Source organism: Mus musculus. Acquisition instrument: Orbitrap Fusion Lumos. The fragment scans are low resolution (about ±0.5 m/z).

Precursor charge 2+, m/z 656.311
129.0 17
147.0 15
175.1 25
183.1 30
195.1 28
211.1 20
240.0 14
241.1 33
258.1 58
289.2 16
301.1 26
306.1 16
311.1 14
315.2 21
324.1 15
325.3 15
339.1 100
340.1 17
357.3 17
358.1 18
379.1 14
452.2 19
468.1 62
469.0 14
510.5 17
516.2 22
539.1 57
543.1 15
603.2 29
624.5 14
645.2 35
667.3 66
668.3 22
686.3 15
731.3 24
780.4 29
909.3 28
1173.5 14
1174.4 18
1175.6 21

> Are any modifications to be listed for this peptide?
Yes. What should be reported: cyclisation to pyroglutamate on the N-terminus and oxidation on M9.

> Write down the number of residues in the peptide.
Residues: 11.

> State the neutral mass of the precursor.
That works out to 1310.607 Da: (m/z − 1.00728) × 2.

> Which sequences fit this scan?
(pyro)-QVQEIQSHM(ox)GR
Conf.: 99%

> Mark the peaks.
175.1 [y1]; 379.1 [y3]; 516.2 [y4]; 603.2 [y5]; 731.3 [y6]; 211.1 [b2]; 339.1 [b3]; 468.1 [b4]; 357.3 [y6-18^2]; 183.1 [a2]; 311.1 [a3]; 469.0 [b4 M+1]

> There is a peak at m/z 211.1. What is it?
The ion b2 accounts for m/z 211.1: the first 2 residues (QV), charge 1+.